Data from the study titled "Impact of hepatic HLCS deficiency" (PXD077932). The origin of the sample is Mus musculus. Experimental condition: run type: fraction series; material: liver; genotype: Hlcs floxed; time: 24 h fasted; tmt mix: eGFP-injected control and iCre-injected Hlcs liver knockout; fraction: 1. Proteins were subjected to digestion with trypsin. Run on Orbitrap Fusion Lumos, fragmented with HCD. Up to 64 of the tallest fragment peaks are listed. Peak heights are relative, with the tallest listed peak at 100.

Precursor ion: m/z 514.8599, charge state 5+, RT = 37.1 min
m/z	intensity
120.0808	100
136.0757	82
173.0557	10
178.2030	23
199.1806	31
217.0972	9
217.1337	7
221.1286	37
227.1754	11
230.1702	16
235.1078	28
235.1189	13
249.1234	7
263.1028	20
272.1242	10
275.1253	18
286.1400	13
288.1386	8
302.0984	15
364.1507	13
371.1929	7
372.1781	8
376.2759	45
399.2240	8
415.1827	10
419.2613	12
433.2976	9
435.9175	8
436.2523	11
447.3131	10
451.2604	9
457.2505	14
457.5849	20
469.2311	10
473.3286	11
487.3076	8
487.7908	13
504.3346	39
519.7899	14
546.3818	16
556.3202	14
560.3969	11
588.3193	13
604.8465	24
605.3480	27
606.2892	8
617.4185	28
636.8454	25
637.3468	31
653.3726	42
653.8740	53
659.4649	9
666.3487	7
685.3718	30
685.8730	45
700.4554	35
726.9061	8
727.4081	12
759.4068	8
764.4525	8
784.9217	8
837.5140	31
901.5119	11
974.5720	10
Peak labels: 376.28 (y1 +K[TMT6plex]) | 504.33 (y2 +Q) | 617.42 (y3 +I) | 764.45 (y4 +M[Oxidation]) | 901.51 (y5 +H) | 451.26 (y5(2+)) | 519.79 (y6(2+) +H) | 588.32 (y7(2+) +H) | 636.85 (y8(2+) +P) | 685.37 (y9(2+) +P) | 457.25 (y9(3+)) | 227.18 (b2 +LL) | 399.22 (b4 +GD) | 487.31 (y2-17) | 700.46 (y4-64) | 837.51 (y5-64) | 419.26 (y5-64(2+)) | 974.57 (y6-64) | 487.79 (y6-64(2+)) | 556.32 (y7-64(2+)) | 604.85 (y8-64(2+)) | 653.37 (y9-64(2+)) | 199.18 (a2) | 286.14 (int LGD) | 302.10 (int GDE) | 364.15 (int TFD) | 372.18 (int PHH) | 415.18 (int LGDE) | 469.23 (int PPHH) | 606.29 (int PPHHH) | 120.08 (Imm-F) | 136.08 (Imm-Y) | 230.17 (cleaved tag) | 457.58 (y9(3+) 13C) | 605.35 (y8-64(2+) 13C) | 637.35 (y8(2+) 13C) | 653.87 (y9-64(2+) 13C) | 685.87 (y9(2+) 13C)
Candidate peptides:
- LLGDEYTFDFPPHHHM[Oxidation]IQK[TMT6plex] [confident]
Modified residues: oxidation on M16 and a TMT 6/10/11-plex tag on K19 | Chemical formula: C116[13C]4H173N28[15N]O32S | Matched intensity: 74% | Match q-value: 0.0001 | Source protein: Sarcosine dehydrogenase, mitochondrial (Sardh, Q99LB7) | Location: 542-560 | Organism: Mus musculus | Observed mass: 2569.263 Da | Order not shown by the fragments: G3-D4, E5-F10